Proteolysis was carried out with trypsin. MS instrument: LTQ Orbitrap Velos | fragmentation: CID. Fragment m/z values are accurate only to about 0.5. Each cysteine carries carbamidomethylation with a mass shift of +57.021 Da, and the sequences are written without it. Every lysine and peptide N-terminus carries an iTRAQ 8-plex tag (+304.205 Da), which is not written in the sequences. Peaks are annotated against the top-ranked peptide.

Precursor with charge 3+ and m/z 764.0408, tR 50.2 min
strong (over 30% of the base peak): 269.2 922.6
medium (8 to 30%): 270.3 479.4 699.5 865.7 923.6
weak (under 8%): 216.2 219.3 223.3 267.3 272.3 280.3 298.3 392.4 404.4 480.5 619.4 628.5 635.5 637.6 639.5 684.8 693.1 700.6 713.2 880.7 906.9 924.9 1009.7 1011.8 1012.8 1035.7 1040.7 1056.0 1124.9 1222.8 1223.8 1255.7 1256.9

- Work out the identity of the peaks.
  269.2 → y2
922.6 → y8
923.6 → y8 isotope
479.4 → y4
865.7 → y7
1035.7 → y9
635.5 → y5
480.5 → y4 isotope
880.7 → b5
392.4 → b1
1011.8 → b15 2+
1040.7 → b6
1255.7 → b8
628.5 → b8 2+

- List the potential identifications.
  SLNNFCSQIGDDRPISY [99%]